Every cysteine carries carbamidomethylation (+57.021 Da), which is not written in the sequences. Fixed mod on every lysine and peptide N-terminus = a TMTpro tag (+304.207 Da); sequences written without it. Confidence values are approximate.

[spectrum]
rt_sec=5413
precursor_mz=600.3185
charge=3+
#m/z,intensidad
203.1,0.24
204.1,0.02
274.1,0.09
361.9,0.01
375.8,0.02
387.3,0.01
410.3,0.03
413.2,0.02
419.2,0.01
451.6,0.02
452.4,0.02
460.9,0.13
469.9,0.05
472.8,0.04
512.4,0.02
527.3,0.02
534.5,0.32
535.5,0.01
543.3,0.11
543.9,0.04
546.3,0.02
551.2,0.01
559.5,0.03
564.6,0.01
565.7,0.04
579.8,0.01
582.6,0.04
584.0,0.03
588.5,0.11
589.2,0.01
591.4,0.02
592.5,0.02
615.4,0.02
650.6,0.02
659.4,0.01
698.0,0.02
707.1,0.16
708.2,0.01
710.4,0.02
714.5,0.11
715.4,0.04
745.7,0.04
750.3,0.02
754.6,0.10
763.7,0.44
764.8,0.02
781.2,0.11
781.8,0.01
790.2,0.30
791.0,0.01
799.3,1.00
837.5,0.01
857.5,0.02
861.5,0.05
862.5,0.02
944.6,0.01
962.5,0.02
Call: TGEGTSTFVDLIAPS (90%)
PTMs: only the fixed ones
Formula: C73[13C]7H128N16[15N]2O28
Precursor mass error: +0.9 ppm
Share of listed intensity explained: 78%
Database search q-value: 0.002
Cleavage: one end was not made by the enzyme
Order not fixed by the main ion series: T1-E3, G4-T5, S6-T7, P14-S15
Fragment ions:
203.1 → y(2)
274.1 → y(3)
460.9 → b(7)-H2O 2+
469.9 → b(7) 2+
534.5 → b(8)-H2O 2+
543.3 → b(8) 2+
584.0 → b(9)-H2O 2+
592.5 → b(3)
615.4 → y(6)
650.6 → b(10) 2+
698.0 → b(11)-H2O 2+
707.1 → b(11) 2+
714.5 → y(7)
715.4 → y(7) isotope
750.3 → b(5)
754.6 → b(12)-H2O 2+
763.7 → b(12) 2+
790.2 → b(13)-H2O 2+
799.3 → b(13) 2+
861.5 → y(8)
862.5 → y(8) isotope

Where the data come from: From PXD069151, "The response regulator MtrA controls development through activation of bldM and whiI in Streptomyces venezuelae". Taxon: Streptomyces venezuelae. Sample details: strain: NRRL B-65442; material: mycelium from agar colonies; time: 5 days; mixed channels: wild type and mtrA deletion, each on MYM agar and R2YE agar; genome: NZ_CP018074.1. The peptides result from digestion with trypsin. Instrument: Orbitrap Eclipse, CID. Fragment tolerance: 0.5 m/z.